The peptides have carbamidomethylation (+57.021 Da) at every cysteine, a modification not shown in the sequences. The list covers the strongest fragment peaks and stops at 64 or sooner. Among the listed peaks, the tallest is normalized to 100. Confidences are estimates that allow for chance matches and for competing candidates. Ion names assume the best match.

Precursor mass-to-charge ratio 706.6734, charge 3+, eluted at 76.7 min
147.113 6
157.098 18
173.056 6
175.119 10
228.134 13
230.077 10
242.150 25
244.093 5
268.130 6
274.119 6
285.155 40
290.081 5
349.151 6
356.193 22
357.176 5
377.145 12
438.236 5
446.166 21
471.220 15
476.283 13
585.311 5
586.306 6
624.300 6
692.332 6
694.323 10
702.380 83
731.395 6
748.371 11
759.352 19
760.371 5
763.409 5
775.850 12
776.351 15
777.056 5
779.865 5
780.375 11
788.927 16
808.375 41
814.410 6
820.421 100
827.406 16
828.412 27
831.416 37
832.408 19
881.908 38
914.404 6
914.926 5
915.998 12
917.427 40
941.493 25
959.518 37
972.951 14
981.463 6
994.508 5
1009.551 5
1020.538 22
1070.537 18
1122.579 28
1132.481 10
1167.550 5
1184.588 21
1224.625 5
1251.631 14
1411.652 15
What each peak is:
- y1 +R, 175.119
- y4 +STL, 476.283
- y6 +PE, 702.380
- y7 +E, 831.416
- y8 +K, 959.518
- y9 +Y, 1122.579
- y10 +E, 1251.631
- y11 +C, 1411.652
- y12^2 +F, 779.865
- y13^2 +G, 808.375
- y14^2 +F, 881.908
- y15^2 +A, 917.427
- y16^2 +Q, 981.463
- b1 +(carb)-L, 157.098
- b2 +Q, 285.155
- b3 +A, 356.193
- y16-17^2, 972.951
- b2-17, 268.130
- internal-CE, 290.081
Candidates:
1. (carb)-LQAFGFCEYKEPESTLR (confidence 99%)
Calculated monoisotopic mass: 2116.9888 Da; Error: +4.5 ppm; Matched intensity: 45%; Cleavages seen: 13 of 16; Protein: RNA-binding protein 25 (RBM25, P49756); Organism: Homo sapiens

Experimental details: Taxonomy: Homo sapiens. Conditions of this sample: strain: U2OS; treatment: hydroxyurea; time: 2 h; extract: His10-SUMO-2 conjugate purification (denaturing). The enzyme used for digestion was trypsin. The experiment used HCD for fragmentation.